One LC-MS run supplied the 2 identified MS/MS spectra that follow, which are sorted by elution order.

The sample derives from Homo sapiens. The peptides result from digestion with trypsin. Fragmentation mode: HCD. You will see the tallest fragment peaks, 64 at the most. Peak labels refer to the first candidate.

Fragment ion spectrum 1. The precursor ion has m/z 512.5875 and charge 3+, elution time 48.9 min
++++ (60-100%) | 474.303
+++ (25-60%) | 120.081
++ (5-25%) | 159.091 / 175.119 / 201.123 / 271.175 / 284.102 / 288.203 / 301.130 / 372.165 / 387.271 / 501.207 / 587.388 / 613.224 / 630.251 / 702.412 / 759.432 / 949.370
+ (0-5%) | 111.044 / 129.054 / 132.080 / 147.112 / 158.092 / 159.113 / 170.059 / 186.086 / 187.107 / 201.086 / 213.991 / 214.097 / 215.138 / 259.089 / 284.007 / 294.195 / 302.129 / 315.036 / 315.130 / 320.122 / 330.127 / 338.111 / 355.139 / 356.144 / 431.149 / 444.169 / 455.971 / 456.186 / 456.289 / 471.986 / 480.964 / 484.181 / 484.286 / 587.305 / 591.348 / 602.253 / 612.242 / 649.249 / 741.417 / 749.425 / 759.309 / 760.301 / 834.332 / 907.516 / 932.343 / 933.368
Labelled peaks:
imm F: 120.081
y1-NH3+: 158.092
imm W: 159.091
int(SV-CO): 159.113
y1+: 175.119
int(NA): 186.086
int(SV): 187.107
int(AE): 201.086
int(IS): 201.123
y2-NH3+: 271.175
b2-NH3+: 284.102
y2+: 288.203
y5++: 294.195
b2+: 301.130
int(NAE): 315.130
int(FGN(deam)): 320.122
int(AEE): 330.127
b3-NH3+: 355.139
b3+: 372.165
y3+: 387.271
int(NAEE): 444.169
y4-H2O+: 456.289
y4+: 474.303
b4-NH3+: 484.181
b4+: 501.207
y5+: 587.388
a5+: 602.253
b5-H2O+: 612.242
b5-NH3+: 613.224
b5+: 630.251
y6+: 702.412
y7-H2O+: 741.417
b6-H2O+: 759.309
y7+: 759.432
b6-NH3+: 760.301
b7+: 834.332
b8-NH3+: 932.343
b8+: 949.370
Putative peptide: WNAEEFGN(deam)ISVLR (prob. 99%)
Chemical formula: C69H102N18O22 | Calculated mass: 1534.7416 Da | Bonds covered: 11 of 12 | Species: Homo sapiens

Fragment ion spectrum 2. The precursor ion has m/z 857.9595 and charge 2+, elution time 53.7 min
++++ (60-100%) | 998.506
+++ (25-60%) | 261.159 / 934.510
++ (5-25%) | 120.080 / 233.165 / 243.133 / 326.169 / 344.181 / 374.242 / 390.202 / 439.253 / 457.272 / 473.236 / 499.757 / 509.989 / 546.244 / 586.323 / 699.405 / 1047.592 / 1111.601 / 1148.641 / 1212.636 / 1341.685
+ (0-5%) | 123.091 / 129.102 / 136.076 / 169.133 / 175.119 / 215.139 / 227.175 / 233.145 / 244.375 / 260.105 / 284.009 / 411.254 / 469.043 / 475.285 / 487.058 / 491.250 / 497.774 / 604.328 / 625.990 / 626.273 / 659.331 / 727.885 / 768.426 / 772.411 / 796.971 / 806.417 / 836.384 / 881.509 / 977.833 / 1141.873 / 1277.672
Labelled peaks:
imm F: 120.080
y1+: 175.119
int(TL): 215.139
int(LL): 227.175
a2+: 233.165
int(LE): 243.133
b2+: 261.159
int(LET-H2O): 326.169
int(LET): 344.181
b3+: 374.242
int(FLE): 390.202
int(FLET): 491.250
y8++: 499.757
y4+: 546.244
b5-H2O+: 586.323
b5+: 604.328
y5+: 659.331
b6-H2O+: 699.405
y12++: 727.885
y6+: 772.411
y8-CH4SO+: 934.510
y8+: 998.506
y9-CH4SO+: 1047.592
y10-CH4SO+: 1148.641
y10+: 1212.636
y11+: 1341.685
Putative peptide: LFLETLPELLHM(ox)SR (prob. 99%)
Chemical formula: C78H127N19O22S | Calculated mass: 1713.9124 Da | Bonds covered: 9 of 13 | Species: Homo sapiens